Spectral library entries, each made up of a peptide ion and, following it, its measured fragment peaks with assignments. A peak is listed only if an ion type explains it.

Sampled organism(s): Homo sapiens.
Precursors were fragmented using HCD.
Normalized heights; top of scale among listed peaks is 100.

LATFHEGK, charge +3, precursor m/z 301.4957
110.072[75] [H immonium]
120.081[73] [F immonium]
129.103[32] [y(1)-18]
130.087[22] [y(1)-17]
145.098[33] [int. AT-28]
157.134[33] [a(2)]
173.092[23] [int. AT]
204.135[13] [y(2)]
235.622[27] [y(4)(2+)]
239.114[10] [int. HE-28]
249.098[10] [int. HE-18]
257.140[6] [int. FH-28]
267.109[52] [int. HE]
285.136[55] [int. FH]
309.156[36] [y(5)(2+)]
315.167[46] [y(3)-18]
333.178[37] [y(3)]
359.680[36] [y(6)(2+)]
386.186[28] [int. TFH]
395.197[9] [y(7)(2+)]
414.177[27] [int. FHE]
452.228[10] [y(4)-18]
470.237[100] [y(4)]
617.307[79] [y(5)]
718.355[12] [y(6)]
ID confidence: near certain